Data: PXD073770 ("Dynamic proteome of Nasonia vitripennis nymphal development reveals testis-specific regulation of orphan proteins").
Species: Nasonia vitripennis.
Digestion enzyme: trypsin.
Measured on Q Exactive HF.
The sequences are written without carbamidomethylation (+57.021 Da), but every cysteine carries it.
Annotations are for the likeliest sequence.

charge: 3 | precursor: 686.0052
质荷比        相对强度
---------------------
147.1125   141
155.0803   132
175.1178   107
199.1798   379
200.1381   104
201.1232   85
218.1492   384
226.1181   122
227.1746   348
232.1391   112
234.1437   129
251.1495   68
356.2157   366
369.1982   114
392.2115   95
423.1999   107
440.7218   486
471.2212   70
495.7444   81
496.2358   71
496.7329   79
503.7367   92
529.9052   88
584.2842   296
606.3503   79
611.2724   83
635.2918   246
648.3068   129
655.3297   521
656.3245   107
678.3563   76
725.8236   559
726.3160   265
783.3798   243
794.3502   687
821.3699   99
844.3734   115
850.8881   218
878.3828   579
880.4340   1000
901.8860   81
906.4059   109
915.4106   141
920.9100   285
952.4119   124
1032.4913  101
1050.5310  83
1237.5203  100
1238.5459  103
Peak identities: 147.1125 y1 +K, 234.1437 y2 +S, 392.2115 y4 +TG, 635.2918 y7 +GGE, 821.3699 y9 +GE, 878.3828 y10 +G, 503.7367 y11++ +K, 725.8236 y17++, 794.3502 y18++ +H, 850.8881 y19++ +L, 915.4106 y20++ +E, 648.3068 y21+++ +L, 227.1746 b2 +LL, 356.2157 b3 +E, 606.3503 b5 +LH, 1050.5310 b11, 906.4059 y20-H2O++, 1032.4913 b11-H2O, 199.1798 a2, 200.1381 int. AK, 251.1495 int. LH, 423.1999 int. LHGD
Sequence: LLELHGDGGSAKGGEGGETGSK
Chance of being right: 0.99
Modified residues: none | Elemental formula: C84H138N26O34 | Monoisotopic mass: 2054.9869 Da | From protein: Small ribosomal subunit protein eS1 (100115751, A0A7M7LJ09) | Organism: Nasonia vitripennis
Likely interfering peptide: GPTSQDSFDDQPQASQHGR, 3+, precursor 686.63. Ions: 155.0803 b2, 175.1178 y1, 232.1391 y2, 369.1982 y3, 471.2212 b5, 584.2842 y5, 783.3798 y7, 880.4340 y8, 1238.5459 y11